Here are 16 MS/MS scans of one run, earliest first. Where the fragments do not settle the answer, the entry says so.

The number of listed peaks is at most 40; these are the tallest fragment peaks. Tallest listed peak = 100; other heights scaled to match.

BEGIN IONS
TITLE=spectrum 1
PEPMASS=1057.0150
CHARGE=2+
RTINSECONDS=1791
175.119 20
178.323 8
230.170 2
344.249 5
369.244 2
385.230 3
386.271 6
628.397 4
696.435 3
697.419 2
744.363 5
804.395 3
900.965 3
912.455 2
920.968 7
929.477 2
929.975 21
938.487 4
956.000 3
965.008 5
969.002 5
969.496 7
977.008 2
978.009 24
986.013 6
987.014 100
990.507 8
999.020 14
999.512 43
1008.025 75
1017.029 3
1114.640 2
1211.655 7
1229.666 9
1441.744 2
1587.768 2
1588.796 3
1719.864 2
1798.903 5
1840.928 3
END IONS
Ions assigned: 175.119 y1+ +R, 804.395 y6+, 386.271 b1+ +[TMT6plex]-R, 628.397 b3+ +LQ[Deamidated], 697.419 b4-H3PO4+, 1211.655 b9-H3PO4+, 1441.744 b11-H3PO4+, 1840.928 b14-H3PO4+, 920.968 b14-H3PO4++, 1008.025 p-H3PO4++, 230.170 whole tag
Top hit: [TMT6plex]-RLQ[Deamidated]S[Phospho]IGTENTEENRR (65%); or [TMT6plex]-RLQS[Phospho]IGTEN[Deamidated]TEENRR (20%); or other (15%)

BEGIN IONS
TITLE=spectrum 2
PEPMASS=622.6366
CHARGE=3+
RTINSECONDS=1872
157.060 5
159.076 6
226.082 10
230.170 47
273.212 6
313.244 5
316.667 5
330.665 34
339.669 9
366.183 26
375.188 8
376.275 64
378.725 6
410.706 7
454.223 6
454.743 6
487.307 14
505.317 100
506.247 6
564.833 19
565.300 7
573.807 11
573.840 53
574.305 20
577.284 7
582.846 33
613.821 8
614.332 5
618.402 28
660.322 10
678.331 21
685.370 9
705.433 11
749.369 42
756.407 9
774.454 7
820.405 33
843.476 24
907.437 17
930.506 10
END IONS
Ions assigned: 376.275 y1+ +K[TMT6plex], 505.317 y2+ +E, 618.402 y3+ +L, 705.433 y4+ +S, 454.223 y11+++, 506.247 b2+ +[TMT6plex]-EM[Oxidation], 577.284 b3+ +A, 678.331 b4+ +T, 749.369 b5+ +A, 820.405 b6+ +A, 907.437 b7+ +S, 487.307 y2-H2O+, 774.454 y5-H3PO4+, 614.332 b4-CH4SO+, 660.322 b4-H2O+, 685.370 b5-CH4SO+, 756.407 b6-CH4SO+, 159.076 int. AS, 230.170 whole tag
Top hit: [TMT6plex]-EM[Oxidation]ATAASSS[Phospho]SLEK[TMT6plex] (70%); or [TMT6plex]-EM[Oxidation]ATAASS[Phospho]SSLEK[TMT6plex] (20%); or [TMT6plex]-EM[Oxidation]ATAASSSS[Phospho]LEK[TMT6plex] (5%)
The doubt is over which residue is modified.

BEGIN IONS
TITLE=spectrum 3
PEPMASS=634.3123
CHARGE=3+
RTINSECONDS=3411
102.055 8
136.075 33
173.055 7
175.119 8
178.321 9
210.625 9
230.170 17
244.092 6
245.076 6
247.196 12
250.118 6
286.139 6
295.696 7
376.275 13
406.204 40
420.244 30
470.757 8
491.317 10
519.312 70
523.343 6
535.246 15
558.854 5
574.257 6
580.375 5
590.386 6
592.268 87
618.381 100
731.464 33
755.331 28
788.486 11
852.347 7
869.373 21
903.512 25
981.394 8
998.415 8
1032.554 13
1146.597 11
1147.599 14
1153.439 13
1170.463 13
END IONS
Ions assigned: 175.119 y1+ +R, 406.204 y4+ +GSS, 535.246 y5+ +E, 592.268 y6+ +G, 755.331 y7+ +Y, 869.373 y8+ +N, 998.415 y9+ +E, 1170.463 y11+ +GD, 420.244 b1+ +[TMT6plex]-W[Trp->Kynurenin], 519.312 b2+ +V, 618.381 b3+ +V, 731.464 b4+ +I, 788.486 b5+ +G, 903.512 b6+ +D, 1032.554 b7+ +E, 1146.597 b8+ +N, 574.257 y6-H2O+, 852.347 y8-NH3+, 981.394 y9-NH3+, 1153.439 y11-NH3+, 491.317 a2+, 590.386 a3+, 173.055 int. GD, 244.092 int. EN, 245.076 int. DE, 286.139 int. IGD, 102.055 imm E, 136.075 imm Y, 230.170 whole tag, 1147.599 b8+ isotope
Top hit: [TMT6plex]-W[Trp->Kynurenin]VVIGDENYGEGSSR (90%)
Error: -0.8 ppm
Source protein: Aconitate hydratase, mitochondrial (Aco2, Q99KI0)
Order not shown by the fragments: G12-S14

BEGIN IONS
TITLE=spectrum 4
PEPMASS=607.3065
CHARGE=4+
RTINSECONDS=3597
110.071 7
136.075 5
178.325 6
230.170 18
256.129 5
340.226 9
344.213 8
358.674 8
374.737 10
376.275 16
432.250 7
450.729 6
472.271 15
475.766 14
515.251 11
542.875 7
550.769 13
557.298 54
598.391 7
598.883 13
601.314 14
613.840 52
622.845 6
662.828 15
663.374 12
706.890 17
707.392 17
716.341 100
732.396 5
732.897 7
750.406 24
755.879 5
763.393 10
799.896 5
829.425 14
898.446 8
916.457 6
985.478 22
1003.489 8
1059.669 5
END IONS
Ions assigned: 376.275 y1+ +K[TMT6plex], 340.226 y3++ +FR, 662.828 y8++, 755.879 y10++ +SV, 344.213 b1+ +[TMT6plex]-N, 472.271 b2+ +Q, 601.314 b3+ +E, 716.341 b4+ +N[Deamidated], 829.425 b5+ +I, 916.457 b6+ +S, 1003.489 b7+ +S, 374.737 y4-H2O++, 432.250 y5-H2O++, 475.766 y6-H3PO4++, 557.298 y7-H3PO4++, 613.840 y8-H3PO4++, 663.374 y9-H3PO4++, 706.890 y10-H3PO4++, 750.406 y11-H3PO4++, 898.446 b6-H2O+, 985.478 b7-H2O+, 136.075 imm Y, 230.170 whole tag, 707.392 y10-H3PO4++ isotope
Top hit: [TMT6plex]-NQEN[Deamidated]ISSVLYS[Phospho]DSFRK[TMT6plex] (90%)
Error: +1.5 ppm
Order not shown by the fragments: L9-S13, F14-R15

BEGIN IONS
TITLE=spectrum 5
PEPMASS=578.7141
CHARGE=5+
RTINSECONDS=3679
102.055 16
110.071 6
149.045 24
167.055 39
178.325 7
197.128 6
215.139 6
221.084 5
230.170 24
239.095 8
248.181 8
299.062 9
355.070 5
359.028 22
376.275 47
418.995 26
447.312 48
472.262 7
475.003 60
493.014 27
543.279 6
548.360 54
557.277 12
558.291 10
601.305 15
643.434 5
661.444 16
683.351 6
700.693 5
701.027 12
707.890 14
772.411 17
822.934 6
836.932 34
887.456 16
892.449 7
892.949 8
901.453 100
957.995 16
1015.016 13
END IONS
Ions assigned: 376.275 y1+ +K[TMT6plex], 447.312 y2+ +A, 548.360 y3+ +T, 661.444 y4+ +L, 707.890 b10++, 472.262 b10+++, 772.411 b11++ +E, 836.932 b12++ +E, 558.291 b12+++, 901.453 b13++ +E, 601.305 b13+++, 957.995 b14++ +I, 1015.016 b15++ +N, 700.693 b16+++ +A, 643.434 y4-H2O+, 892.449 b13-H2O++, 197.128 int. LT-H2O, 215.139 int. LT, 102.055 imm E, 230.170 whole tag, 701.027 b16+++ isotope, 892.949 b13-H2O++ isotope
Top hit: IK[TMT6plex]ELTERAEDEEEINAELTAK[TMT6plex] (99%)
Error: -1.5 ppm
Source protein: Myosin-4 (Myh4, Q5SX39)
Order not shown by the fragments: I1-D10

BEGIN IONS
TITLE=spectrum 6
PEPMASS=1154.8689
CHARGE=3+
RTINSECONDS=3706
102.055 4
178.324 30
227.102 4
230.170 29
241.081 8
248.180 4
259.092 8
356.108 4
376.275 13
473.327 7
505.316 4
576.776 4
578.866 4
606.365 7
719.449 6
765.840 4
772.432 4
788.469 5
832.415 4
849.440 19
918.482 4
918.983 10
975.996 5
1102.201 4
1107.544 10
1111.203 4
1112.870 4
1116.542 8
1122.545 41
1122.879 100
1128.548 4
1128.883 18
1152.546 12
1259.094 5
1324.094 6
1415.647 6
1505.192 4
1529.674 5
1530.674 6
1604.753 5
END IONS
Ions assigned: 376.275 y1+ +K[TMT6plex], 505.316 y2+ +E, 606.365 y3+ +T, 719.449 y4+ +I, 849.440 b6+, 788.469 y5-H3PO4+, 578.866 y8-H3PO4++, 772.432 y11-H3PO4++, 918.482 y13-H3PO4++, 975.996 y14-H3PO4++, 832.415 b6-NH3+, 102.055 imm E, 230.170 whole tag, 918.983 y13-H3PO4++ isotope
Top hit: [TMT6plex]-FRGSGDTSNFDDYEEEEIRVS[Phospho]ITEK[TMT6plex] at M+1 (90%)
Source protein: cAMP-dependent protein kinase catalytic subunit beta (Prkacb, P68181)
Order not shown by the fragments: F1-D6, T7-S21

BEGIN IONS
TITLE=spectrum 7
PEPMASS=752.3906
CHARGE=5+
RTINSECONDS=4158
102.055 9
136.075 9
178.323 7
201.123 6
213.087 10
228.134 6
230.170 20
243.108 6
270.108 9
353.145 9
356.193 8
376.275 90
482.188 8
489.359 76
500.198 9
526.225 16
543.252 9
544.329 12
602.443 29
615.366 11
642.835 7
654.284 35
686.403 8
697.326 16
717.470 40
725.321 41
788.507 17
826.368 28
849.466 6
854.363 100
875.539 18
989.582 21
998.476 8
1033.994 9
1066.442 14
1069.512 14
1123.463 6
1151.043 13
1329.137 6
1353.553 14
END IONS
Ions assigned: 376.275 y1+ +K[TMT6plex], 489.359 y2+ +L, 602.443 y3+ +L, 717.470 y4+ +D, 788.507 y5+ +A, 875.539 y6+ +S, 989.582 y7+ +N, 654.284 b3+ +[TMT6plex]-E[Cation:K]EQ, 725.321 b4+ +A, 854.363 b5+ +E, 1066.442 b7+ +PD, 1123.463 b8+ +G, 1353.553 b10+ +TE, 998.476 b14++, 1033.994 b15++ +A, 1069.512 b16++ +A, 1151.043 b17++ +Y, 213.087 int. PD, 228.134 int. NL, 243.108 int. QN, 270.108 int. PDG, 356.193 int. LQN, 500.198 int. PDGTE, 544.329 int. ADK[TMT6plex], 615.366 int. ADK[TMT6plex]A, 102.055 imm E, 136.075 imm Y, 230.170 whole tag
Top hit: [TMT6plex]-EEQAEPDGTEVADK[TMT6plex]AAYLQNLNSADLLK[TMT6plex] with a potassium ion in place of a proton (+37.956 Da) (unlocalised) (90%)
Source protein: Myosin-1 (Myh1, Q5SX40)

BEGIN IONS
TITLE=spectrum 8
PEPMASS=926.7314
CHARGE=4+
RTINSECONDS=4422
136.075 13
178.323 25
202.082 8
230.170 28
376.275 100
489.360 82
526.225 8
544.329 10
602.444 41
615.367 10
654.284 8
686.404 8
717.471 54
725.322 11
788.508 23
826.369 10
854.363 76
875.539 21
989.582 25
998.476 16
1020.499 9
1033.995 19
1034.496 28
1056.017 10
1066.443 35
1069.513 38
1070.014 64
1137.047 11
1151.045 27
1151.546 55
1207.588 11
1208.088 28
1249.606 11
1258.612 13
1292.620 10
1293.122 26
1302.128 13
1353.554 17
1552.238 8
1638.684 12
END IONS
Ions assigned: 376.275 y1+ +K[TMT6plex], 489.360 y2+ +L, 602.444 y3+ +L, 717.471 y4+ +D, 788.508 y5+ +A, 875.539 y6+ +S, 989.582 y7+ +N, 654.284 b3+ +[TMT6plex]-E[Cation:K]EQ, 725.322 b4+ +A, 854.363 b5+ +E, 1066.443 b7+ +PD, 1353.554 b10+ +GTE, 1638.684 b13+ +VAD, 998.476 b14++ +K[TMT6plex], 1033.995 b15++ +A, 1069.513 b16++ +A, 1151.045 b17++ +Y, 1207.588 b18++ +L, 1249.606 b19-NH3++, 1292.620 b20-H2O++, 1293.122 b20-NH3++, 202.082 int. NS, 544.329 int. ADK[TMT6plex], 615.367 int. ADK[TMT6plex]A, 136.075 imm Y, 230.170 whole tag, 1034.496 b15++ isotope, 1070.014 b16++ isotope, 1151.546 b17++ isotope, 1208.088 b18++ isotope
Top hit: [TMT6plex]-EEQAEPDGTEVADK[TMT6plex]AAYLTSLNSADLLK[TMT6plex] plus a potassium ion in place of a proton (+37.956 Da), site not determined (90%)
Source protein: Myosin-4 (Myh4, Q5SX39)

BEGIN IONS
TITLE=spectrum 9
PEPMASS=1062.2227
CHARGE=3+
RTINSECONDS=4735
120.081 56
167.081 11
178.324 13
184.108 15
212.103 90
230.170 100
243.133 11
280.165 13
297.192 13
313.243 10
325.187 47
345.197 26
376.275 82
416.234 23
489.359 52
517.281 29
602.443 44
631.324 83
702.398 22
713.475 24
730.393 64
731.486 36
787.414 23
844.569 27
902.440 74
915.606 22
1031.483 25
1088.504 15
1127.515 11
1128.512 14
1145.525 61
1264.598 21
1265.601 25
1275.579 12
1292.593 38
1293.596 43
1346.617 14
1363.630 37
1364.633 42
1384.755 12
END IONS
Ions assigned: 376.275 y1+ +K[TMT6plex], 489.359 y2+ +L, 602.443 y3+ +L, 731.486 y4+ +E, 844.569 y5+ +L, 915.606 y6+ +A, 1384.755 y10+, 345.197 b1+ +[TMT6plex]-D, 416.234 b2+ +A, 517.281 b3+ +T, 631.324 b4+ +N, 730.393 b5+ +V, 787.414 b6+ +G, 902.440 b7+ +D, 1031.483 b8+ +E, 1088.504 b9+ +G, 1145.525 b10+ +G, 1292.593 b11+ +F, 1363.630 b12+ +A, 713.475 y4-H2O+, 1127.515 b10-H2O+, 702.398 a5+, 1264.598 a11+, 184.108 int. PN-CO, 212.103 int. PN, 243.133 int. LE, 325.187 int. PNI, 120.081 imm F, 230.170 whole tag, 1128.512 b10-H2O+ isotope, 1265.601 a11+ isotope, 1293.596 b11+ isotope, 1364.633 b12+ isotope
Top hit: [TMT6plex]-DATNVGDEGGFAPNILENN[Ammonia-loss]EALELLK[TMT6plex] (30%); or [TMT6plex]-DATNVGDEGGFAPNILEN[Ammonia-loss]NEALELLK[TMT6plex] (30%); or [TMT6plex]-DATNVGDEGGFAPN[Ammonia-loss]ILENNEALELLK[TMT6plex] (10%); or other (30%)
The doubt is over which residue is modified.

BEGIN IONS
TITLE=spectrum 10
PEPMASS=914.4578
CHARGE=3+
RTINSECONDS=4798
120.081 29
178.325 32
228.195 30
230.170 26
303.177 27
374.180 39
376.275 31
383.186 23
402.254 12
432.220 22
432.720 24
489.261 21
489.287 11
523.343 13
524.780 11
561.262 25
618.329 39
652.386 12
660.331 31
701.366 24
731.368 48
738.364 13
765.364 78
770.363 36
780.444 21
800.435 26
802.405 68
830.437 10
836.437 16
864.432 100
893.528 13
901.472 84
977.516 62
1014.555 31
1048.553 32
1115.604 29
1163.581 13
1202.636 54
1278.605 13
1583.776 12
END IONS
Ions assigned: 303.177 y3+ +GRA, 432.220 y4+ +E, 561.262 y5+ +E, 660.331 y6+ +V, 731.368 y7+ +A, 802.405 y8+ +A, 901.472 y9+ +V, 1014.555 y10+ +I, 1115.604 y11+ +T, 1202.636 y12+ +S, 402.254 b2+ +[TMT6plex]-TA, 489.287 b3+ +S, 618.329 b4+ +E, 765.364 b5+ +M[Oxidation], 864.432 b6+ +V, 977.516 b7+ +L, 1048.553 b8+ +A, 1163.581 b9+ +D, 1278.605 b10+ +D, 701.366 b5-CH4SO+, 800.435 b6-CH4SO+, 836.437 a6+, 120.081 imm F, 230.170 whole tag
Top hit: [TMT6plex]-TASEM[Oxidation]VLADDNFSTIVAAVEEGRA (99%)
Error: +3.2 ppm
Order not shown by the fragments: T1-A2, N11-F12, G22-A24

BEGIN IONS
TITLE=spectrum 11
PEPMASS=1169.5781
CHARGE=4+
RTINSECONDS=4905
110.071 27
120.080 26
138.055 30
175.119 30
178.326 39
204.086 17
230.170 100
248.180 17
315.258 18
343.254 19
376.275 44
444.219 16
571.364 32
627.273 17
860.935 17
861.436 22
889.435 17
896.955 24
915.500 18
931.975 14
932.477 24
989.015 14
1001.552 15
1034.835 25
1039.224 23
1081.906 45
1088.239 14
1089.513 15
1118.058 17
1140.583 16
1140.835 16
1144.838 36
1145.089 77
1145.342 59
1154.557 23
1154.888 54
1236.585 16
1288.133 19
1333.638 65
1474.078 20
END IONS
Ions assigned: 175.119 y1+ +R, 444.219 y4+ +GPD, 889.435 y9+, 1089.513 y11+ +AQ[Deamidated], 1236.585 y12+ +F, 1333.638 y13+ +P, 343.254 b1+ +[TMT6plex]-I, 571.364 b3+ +LD, 315.258 a1+, 1144.838 p-H3PO4++++, 120.080 imm F, 230.170 whole tag, 1145.089 p-H3PO4++++ isotope, 1145.342 p-H3PO4++++ 2nd isotope
Top hit: [TMT6plex]-ILDILGETC[Methylthio]K[TMT6plex]SEPVK[TMT6plex]EEGS[Phospho]ELEQPFAQ[Deamidated]ATSSVGPDR at M+1 (60%); or other (40%)

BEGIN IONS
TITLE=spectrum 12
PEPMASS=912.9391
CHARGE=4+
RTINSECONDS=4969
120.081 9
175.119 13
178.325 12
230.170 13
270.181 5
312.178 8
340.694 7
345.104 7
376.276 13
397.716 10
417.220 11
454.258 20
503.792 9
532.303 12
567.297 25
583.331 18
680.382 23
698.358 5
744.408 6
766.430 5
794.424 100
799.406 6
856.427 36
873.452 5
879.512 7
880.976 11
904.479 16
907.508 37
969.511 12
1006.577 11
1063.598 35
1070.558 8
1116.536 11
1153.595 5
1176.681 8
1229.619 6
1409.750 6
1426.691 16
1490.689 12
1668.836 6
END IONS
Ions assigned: 175.119 y1+ +R, 312.178 y2+ +H, 583.331 y5+ +SAL, 698.358 y6+ +D, 799.406 y7+ +T, 856.427 y8+ +G, 969.511 y9+ +I, 1070.558 y10+ +T, 567.297 b3+ +[TMT6plex]-SSY, 680.382 b4+ +L, 794.424 b5+ +N, 907.508 b6+ +I, 1006.577 b7+ +V, 1063.598 b8+ +G, 1176.681 b9+ +L, 766.430 a5+, 879.512 a6+, 270.181 int. IVG, 345.104 int. DND, 120.081 imm F, 230.170 whole tag
Top hit: [TMT6plex]-SSYLNIVGLVGSIDNDFC[Methylthio]GTDMTIGTDSALHR at M+2 (75%); or [TMT6plex]-SSYLNIVGLVGSIDN[Deamidated]DFC[Methylthio]GTDMTIGTDSALHR at M+1 (15%)
Deamidation and a 13C precursor both add about 1 Da.
Source protein: ATP-dependent 6-phosphofructokinase, muscle type (Pfkm, P47857)

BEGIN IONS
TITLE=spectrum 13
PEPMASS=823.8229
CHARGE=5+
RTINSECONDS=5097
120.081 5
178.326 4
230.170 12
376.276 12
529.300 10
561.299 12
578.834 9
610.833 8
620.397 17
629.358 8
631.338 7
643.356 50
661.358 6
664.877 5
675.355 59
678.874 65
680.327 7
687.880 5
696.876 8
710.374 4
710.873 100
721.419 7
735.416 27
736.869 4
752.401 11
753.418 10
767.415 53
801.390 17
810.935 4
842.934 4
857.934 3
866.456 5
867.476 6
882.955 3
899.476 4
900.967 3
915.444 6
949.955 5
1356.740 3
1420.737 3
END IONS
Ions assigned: 376.276 y1+ +K[TMT6plex], 620.397 y3+ +PF, 735.416 y4+ +D, 842.934 y10++, 899.476 y11++ +L, 680.327 b7++, 736.869 b8++ +L, 801.390 b9++ +E, 857.934 b10++ +I, 915.444 b11++ +D, 810.935 y10-CH4SO++, 867.476 y11-CH4SO++, 631.338 b7-H3PO4++, 687.880 b8-H3PO4++, 752.401 b9-H3PO4++, 866.456 b11-H3PO4++, 949.955 b12-H2O++, 120.081 imm F, 230.170 whole tag
Top hit: [TMT6plex]-EK[TMT6plex]VC[Methylthio]S[Phospho]IDLEIDSLSSLLDDM[Oxidation]TK[TMT6plex]NDPFK[TMT6plex] at M+1 (90%)
Source protein: Zyxin (Zyx, Q62523)
Order not shown by the fragments: E1-D7, S12-L16, D18-N23, P25-F26

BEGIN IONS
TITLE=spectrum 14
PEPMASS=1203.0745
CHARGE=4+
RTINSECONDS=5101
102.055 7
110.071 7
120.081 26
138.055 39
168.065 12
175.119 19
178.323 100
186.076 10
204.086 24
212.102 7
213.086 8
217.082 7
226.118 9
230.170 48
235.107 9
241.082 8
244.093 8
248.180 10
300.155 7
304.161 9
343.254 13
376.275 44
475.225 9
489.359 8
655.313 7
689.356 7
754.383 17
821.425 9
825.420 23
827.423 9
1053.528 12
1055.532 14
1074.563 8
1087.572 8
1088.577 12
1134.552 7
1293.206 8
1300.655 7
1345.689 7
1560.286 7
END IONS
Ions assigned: 175.119 y1+ +R, 304.161 y2+ +E, 475.225 y4+ +GN, 689.356 y6+ +TI, 1087.572 y10+, 343.254 b1+ +[TMT6plex]-L, 655.313 b3+ +C[Methylthio]Y, 754.383 b4+ +V, 825.420 b5+ +A, 102.055 imm E, 120.081 imm F, 230.170 whole tag, 1088.577 y10+ isotope
Top hit: [TMT6plex]-LC[Methylthio]YVALGFEQEM[Oxidation]AT[Phospho]AASSSSLEK[TMT6plex]SYELPDGQ[Deamidated]VITIGNER at M+1 (15%); or [TMT6plex]-LC[Methylthio]YVALGFEQEM[Oxidation]ATAAS[Phospho]SSSLEK[TMT6plex]SYELPDGQVITIGNER at M+2 (5%); or [TMT6plex]-LC[Methylthio]YVALGFEQEM[Oxidation]ATAASS[Phospho]SSLEK[TMT6plex]SYELPDGQVITIGNER at M+2 (5%); or [TMT6plex]-LC[Methylthio]YVALGFEQEM[Oxidation]ATAASSS[Phospho]SLEK[TMT6plex]SYELPDGQVITIGNER at M+2 (5%); or other (70%)

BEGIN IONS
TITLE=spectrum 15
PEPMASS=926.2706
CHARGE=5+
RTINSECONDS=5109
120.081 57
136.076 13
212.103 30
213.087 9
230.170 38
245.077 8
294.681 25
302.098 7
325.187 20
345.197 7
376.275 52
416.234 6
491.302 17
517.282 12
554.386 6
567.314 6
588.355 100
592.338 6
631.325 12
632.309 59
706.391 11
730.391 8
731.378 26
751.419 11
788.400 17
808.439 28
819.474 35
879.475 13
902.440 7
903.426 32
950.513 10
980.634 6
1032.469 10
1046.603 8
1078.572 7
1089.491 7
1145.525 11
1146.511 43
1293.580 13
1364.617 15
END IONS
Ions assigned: 376.275 y1+ +K[TMT6plex], 491.302 y2+ +D, 588.355 y3+ +P, 294.681 y3++, 751.419 y4+ +Y, 808.439 y5+ +G, 879.475 y6+ +A, 950.513 y7+ +A, 1078.572 y8+ +Q, 345.197 b1+ +[TMT6plex]-D, 416.234 b2+ +A, 517.282 b3+ +T, 632.309 b4+ +N[Deamidated], 731.378 b5+ +V, 788.400 b6+ +G, 903.426 b7+ +D, 1032.469 b8+ +E, 1089.491 b9+ +G, 1146.511 b10+ +G, 1293.580 b11+ +F, 1364.617 b12+ +A, 212.103 int. PN, 213.087 int. PD, 245.077 int. DE, 302.098 int. GDE, 325.187 int. PNI, 567.314 int. PNILE, 120.081 imm F, 136.076 imm Y, 230.170 whole tag
Top hit: [TMT6plex]-DATN[Deamidated]VGDEGGFAPNILENNEALELLK[TMT6plex]T[Phospho]AIQAAGYPDK[TMT6plex] (90%)
Error: -4.0 ppm
Source protein: Beta-enolase (Eno3, P21550)
Order not shown by the fragments: P13-I29

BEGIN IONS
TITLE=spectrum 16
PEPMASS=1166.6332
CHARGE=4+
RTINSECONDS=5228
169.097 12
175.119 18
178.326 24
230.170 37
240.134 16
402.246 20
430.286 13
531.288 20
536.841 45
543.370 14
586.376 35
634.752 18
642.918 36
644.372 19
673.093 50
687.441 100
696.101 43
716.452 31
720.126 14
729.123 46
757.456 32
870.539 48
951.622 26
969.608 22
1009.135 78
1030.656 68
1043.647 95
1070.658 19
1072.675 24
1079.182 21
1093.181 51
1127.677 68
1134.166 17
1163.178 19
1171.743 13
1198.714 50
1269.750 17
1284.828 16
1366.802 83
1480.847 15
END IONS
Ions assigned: 175.119 y1+ +R, 402.246 y3+ +NL, 531.288 y4+ +E, 644.372 y5+ +L, 757.456 y6+ +L, 870.539 y7+ +I, 969.608 y8+ +V, 1070.658 y9+ +T, 1127.677 y10+ +G, 1198.714 y11+ +A, 1269.750 y12+ +A, 1366.802 y13+ +P, 1480.847 y14+ +N, 430.286 b2+ +[TMT6plex]-SL, 543.370 b3+ +L, 1072.675 b6+ +GK[TMT6plex]D, 536.841 b6++, 1171.743 b7+ +V, 586.376 b7++, 1284.828 b8+ +L, 642.918 b8++, 716.452 b9++ +F, 951.622 b11++ +LK[TMT6plex], 634.752 b11+++, 1009.135 b12++ +D, 673.093 b12+++, 169.097 int. PA, 240.134 int. PAA, 230.170 whole tag
Top hit: [TMT6plex]-SLLGK[TMT6plex]DVLFLK[TMT6plex]DC[Methylthio]VGPEVENAC[Methylthio]ANPAAGTVILLENLR at M+2 (80%); or [TMT6plex]-SLLGK[TMT6plex]DVLFLK[TMT6plex]DC[Methylthio]VGPEVEN[Deamidated]AC[Methylthio]ANPAAGTVILLENLR at M+1 (15%)
Deamidation and a 13C precursor both add about 1 Da.
Source protein: Phosphoglycerate kinase 1 (Pgk1, P09411)

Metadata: Organism(s): Mus musculus. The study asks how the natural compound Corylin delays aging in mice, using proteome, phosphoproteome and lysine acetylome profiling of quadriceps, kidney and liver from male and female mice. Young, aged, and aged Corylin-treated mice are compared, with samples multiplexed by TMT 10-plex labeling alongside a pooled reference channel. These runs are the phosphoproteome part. Conditions of this sample: strain: C57BL/6J; material: quadriceps muscle; extract: TiO2 phosphopeptide enrichment (acetyl-lysine flow-through); sex: female; mixed groups: young, aged, aged + Corylin, pooled reference. The digestion used trypsin. Which instrument? Orbitrap Fusion Lumos.